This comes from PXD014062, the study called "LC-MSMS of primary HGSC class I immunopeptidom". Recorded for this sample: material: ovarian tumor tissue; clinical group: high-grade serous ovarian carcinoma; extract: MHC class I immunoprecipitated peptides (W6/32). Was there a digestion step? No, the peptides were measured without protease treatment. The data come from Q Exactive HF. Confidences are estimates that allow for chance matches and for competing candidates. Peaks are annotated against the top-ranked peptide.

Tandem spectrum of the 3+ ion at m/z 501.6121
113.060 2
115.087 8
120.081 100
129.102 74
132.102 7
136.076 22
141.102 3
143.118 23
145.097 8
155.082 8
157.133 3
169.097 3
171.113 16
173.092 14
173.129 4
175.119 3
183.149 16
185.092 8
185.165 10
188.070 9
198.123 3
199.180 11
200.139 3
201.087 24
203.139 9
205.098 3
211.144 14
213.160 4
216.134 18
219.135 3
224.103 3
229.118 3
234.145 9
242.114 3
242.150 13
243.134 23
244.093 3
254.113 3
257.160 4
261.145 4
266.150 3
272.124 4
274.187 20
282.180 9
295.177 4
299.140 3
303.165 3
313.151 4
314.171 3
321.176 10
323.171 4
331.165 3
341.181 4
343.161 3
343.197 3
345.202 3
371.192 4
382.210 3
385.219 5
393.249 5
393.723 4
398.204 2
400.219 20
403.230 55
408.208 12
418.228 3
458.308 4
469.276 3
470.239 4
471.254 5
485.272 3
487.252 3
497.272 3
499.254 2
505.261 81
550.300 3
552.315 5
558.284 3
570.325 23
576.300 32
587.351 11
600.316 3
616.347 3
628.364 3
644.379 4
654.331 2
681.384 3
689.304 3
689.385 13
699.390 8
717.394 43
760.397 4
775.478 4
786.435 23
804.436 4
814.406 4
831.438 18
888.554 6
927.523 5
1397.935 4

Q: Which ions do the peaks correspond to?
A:
| m/z | ion |
|---|---|
| 234.145 | y2 +KS |
| 321.176 | y3 +S |
| 408.208 | y4 +S |
| 505.261 | y5 +P |
| 576.300 | y6 +A |
| 689.385 | y7 +L |
| 786.435 | y8 +P |
| 393.723 | y8^2 |
| 471.254 | b5 |
| 570.325 | b6 +V |
| 717.394 | b7 +F |
| 927.523 | b9 +PL |
| 699.390 | b14^2 |
| 216.134 | y2-H2O |
| 303.165 | y3-H2O |
| 487.252 | y5-H2O |
| 558.284 | y6-H2O |
| 600.316 | y12-NH3^2 |
| 552.315 | b6-H2O |
| 224.103 | internal-GPS-H2O |
| 242.114 | internal-GPS |
| 254.113 | internal-PSS-H2O |
| 272.124 | internal-PSS |
| 282.180 | internal-PLA |
| 341.181 | internal-GPSV |
| 343.161 | internal-APSS |
| 400.219 | internal-PSSK |
| 120.081 | Imm-F |

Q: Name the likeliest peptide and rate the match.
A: TKGPSVFPLAPSSKS - near certain